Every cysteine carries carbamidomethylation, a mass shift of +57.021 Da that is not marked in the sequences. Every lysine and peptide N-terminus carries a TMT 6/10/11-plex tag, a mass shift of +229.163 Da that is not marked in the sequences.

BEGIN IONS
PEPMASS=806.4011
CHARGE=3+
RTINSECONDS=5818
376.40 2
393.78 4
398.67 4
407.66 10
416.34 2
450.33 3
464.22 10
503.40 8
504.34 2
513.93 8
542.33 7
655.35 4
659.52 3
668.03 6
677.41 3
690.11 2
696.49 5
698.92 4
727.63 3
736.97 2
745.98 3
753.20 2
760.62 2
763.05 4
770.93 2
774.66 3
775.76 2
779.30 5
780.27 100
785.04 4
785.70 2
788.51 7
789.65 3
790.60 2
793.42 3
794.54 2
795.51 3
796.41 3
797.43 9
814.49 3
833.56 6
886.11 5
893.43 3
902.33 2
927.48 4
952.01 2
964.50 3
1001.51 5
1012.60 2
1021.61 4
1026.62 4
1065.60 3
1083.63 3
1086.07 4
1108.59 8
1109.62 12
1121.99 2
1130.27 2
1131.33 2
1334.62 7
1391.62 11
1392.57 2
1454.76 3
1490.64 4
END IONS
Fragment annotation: 416.34 (y3 +QIR) | 893.43 (y7) | 964.50 (y8 +A) | 1021.61 (y9 +G) | 1108.59 (y10 +S) | 1334.62 (y12 +PE) | 668.03 (y12++) | 1391.62 (y13 +G) | 696.49 (y13++) | 1490.64 (y14 +V) | 745.98 (y14++) | 677.41 (b4) | 814.49 (b5 +H) | 407.66 (b5++) | 927.48 (b6 +I) | 464.22 (b6++) | 1026.62 (b7 +V) | 513.93 (b7++) | 1083.63 (b8 +G) | 542.33 (b8++) | 655.35 (b10++ +PE) | 698.92 (b11++ +S) | 727.63 (b12++ +G) | 763.05 (b13++ +A) | 1001.51 (b17++) | 1121.99 (b19++ +QI) | 797.43 (b14-H2O++ or b5-NH3) | 1392.57 (y13 isotope)
Leading candidate: CVTSHIVGPESGASCMVQIR
Reliability: 99%
PTMs: only the fixed ones; Calculated monoisotopic mass: 2416.1864 Da; Mass error: -2.0 ppm; Share of listed intensity explained: 40%; Bonds covered: 11 of 19; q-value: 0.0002; Protein: V-set and immunoglobulin domain-containing protein 10 (VSIG10, Q8N0Z9); Residues: 290-309; Taxon: Homo sapiens; Precursor neutral mass: 2416.181 Da; Residues whose order the peaks leave open: C1-S4, P9-E10, S14-V17, Q18-I19

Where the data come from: Biological source: Homo sapiens. The digesting enzyme was trypsin. The spectra come from Orbitrap Fusion Lumos, and fragmentation was by CID. The fragment scans are low resolution (about ±0.5 m/z).